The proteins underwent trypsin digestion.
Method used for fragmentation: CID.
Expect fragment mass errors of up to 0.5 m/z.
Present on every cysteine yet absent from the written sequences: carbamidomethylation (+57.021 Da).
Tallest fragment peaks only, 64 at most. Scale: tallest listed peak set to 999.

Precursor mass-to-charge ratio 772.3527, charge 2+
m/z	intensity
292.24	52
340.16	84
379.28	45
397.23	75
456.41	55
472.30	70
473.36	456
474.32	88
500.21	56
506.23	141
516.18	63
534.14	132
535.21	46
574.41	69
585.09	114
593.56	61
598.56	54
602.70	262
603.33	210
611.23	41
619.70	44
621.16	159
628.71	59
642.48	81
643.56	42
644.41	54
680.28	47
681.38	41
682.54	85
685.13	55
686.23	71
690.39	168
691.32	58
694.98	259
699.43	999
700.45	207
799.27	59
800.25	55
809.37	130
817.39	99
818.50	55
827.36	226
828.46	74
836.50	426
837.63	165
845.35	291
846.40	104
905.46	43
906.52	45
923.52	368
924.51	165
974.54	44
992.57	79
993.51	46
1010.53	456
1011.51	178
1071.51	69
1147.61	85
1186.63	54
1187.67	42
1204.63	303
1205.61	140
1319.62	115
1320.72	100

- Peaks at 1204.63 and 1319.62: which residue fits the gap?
  The observed gap, 114.99, agrees with the residue mass of aspartate (D), 115.03.

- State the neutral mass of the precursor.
  1542.691 Da, i.e. (m/z − 1.00728) × 2.

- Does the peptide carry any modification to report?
  No, none.

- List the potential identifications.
  HSDGHSSHPEANLR (prob. 0.99)

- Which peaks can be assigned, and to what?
  - y4, 473.36
- y6 +PE, 699.43
- y7 +H, 836.50
- y8 +S, 923.52
- y9 +S, 1010.53
- y10 +H, 1147.61
- y10(2+), 574.41
- y11 +G, 1204.63
- y11(2+), 602.70
- y12 +D, 1319.62
- b3 +HSD, 340.16
- b4 +G, 397.23
- b5 +H, 534.14
- b6 +S, 621.16
- b8 +SH, 845.35
- b10 +PE, 1071.51
- y8-H2O, 905.46
- y8-NH3, 906.52
- y9-H2O, 992.57
- y11-H2O, 1186.63
- y13-H2O(2+), 694.98
- b4-H2O, 379.28
- b5-H2O, 516.18
- b7-H2O, 690.39
- b8-H2O, 827.36
- a5, 506.23
- a7, 680.28
- a8, 817.39
- y4 iso1, 474.32
- b5 iso1, 535.21
- y6 iso1, 700.45
- b8-H2O iso1, 828.46
- y7 iso1, 837.63
- b8 iso1, 846.40
- y8 iso1, 924.51
- y9 iso1, 1011.51
- y11 iso1, 1205.61
- y12 iso1, 1320.72

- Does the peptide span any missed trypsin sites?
  Missed sites: 0.

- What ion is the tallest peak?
  The identity of the m/z 699.43 peak is y6: the last 6 residues (PEANLR), charge 1+.